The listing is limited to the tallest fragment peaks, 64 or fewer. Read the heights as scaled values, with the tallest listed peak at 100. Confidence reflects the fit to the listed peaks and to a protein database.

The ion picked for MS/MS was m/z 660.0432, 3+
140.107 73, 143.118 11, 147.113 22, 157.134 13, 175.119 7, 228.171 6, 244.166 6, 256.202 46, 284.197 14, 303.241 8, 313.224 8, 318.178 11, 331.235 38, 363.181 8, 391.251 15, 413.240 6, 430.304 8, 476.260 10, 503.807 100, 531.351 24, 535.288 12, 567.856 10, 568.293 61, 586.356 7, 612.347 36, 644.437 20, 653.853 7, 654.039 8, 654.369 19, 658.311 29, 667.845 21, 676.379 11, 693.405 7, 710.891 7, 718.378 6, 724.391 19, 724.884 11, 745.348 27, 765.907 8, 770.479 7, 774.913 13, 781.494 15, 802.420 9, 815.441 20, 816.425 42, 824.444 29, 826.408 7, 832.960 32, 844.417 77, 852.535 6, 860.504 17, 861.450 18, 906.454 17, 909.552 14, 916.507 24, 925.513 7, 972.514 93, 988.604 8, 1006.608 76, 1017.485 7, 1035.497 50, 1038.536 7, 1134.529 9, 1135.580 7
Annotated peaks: 147.11 y1, 331.24 y2, 430.30 y3, 531.35 y4, 644.44 y5, 781.49 y6, 391.25 y6++, 852.54 y7, 909.55 y8, 1006.61 y9, 503.81 y9++, 567.86 y10++, 658.31 b6, 745.35 b7, 844.42 b8, 972.51 b9, 535.29 b10++, 667.85 b13++, 724.39 b14++, 774.91 b15++, 824.44 b16++, 916.51 b17++, 313.22 y2-H2O, 988.60 y9-H2O, 826.41 b8-H2O, 765.91 b15-H2O++, 815.44 b16-H2O++, 143.12 a2, 816.43 a8, 654.04 precursor-H2O+++, 654.37 precursor-NH3+++, 228.17 int VK, 256.20 int VK(prop)-CO, 284.20 int VK(prop), 363.18 int PGAH, 476.26 int PGAHL
ID: AVSREDSVKPGAHLTVK(prop)K - 90%
Mods: propionylation on K17 | Monoisotopic mass: 1977.1007 Da | Precursor error: +3.6 ppm | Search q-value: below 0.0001 | From protein: Heterogeneous nuclear ribonucleoprotein A3 (HNRNPA3, P51991) | Precursor neutral mass: 1977.108 Da

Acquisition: The sample was prepared from Homo sapiens. Experimental condition: strain: U2OS; material: cells (histone gel bands from total extract). Cleavage enzyme: trypsin. The instrument in this experiment was Q Exactive HF; ions were fragmented by HCD.